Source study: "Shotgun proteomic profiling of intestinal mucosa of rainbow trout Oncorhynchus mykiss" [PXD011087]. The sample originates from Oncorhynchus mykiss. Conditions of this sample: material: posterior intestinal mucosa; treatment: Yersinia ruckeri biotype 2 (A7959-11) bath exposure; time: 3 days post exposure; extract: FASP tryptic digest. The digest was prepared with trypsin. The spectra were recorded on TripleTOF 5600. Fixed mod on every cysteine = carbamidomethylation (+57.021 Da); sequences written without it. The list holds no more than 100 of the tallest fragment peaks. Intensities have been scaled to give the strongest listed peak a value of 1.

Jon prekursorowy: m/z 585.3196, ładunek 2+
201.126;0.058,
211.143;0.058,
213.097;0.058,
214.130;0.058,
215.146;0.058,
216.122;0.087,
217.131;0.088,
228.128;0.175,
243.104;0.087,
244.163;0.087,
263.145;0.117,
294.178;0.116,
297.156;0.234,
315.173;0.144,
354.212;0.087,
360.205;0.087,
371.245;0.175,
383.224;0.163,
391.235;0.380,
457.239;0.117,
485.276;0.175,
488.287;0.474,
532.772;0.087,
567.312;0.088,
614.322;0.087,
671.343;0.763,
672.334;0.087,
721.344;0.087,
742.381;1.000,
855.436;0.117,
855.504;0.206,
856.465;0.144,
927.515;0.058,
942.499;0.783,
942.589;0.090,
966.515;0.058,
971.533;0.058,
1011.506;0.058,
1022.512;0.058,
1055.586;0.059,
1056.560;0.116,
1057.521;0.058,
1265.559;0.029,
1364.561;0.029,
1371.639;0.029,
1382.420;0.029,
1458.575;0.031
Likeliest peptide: LNSLAGENPVR
Reliability: 99%
PTMs: none | Monoisotopic mass: 1168.6200 Da | Precursor error: +3.9 ppm | Share of listed intensity explained: 45% | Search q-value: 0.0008
Peak labels: y3 371.245, y4 485.276, y5 614.322, y6 671.343, y7 742.381, y9 942.499, y3-NH3 354.212, b3-H2O 297.156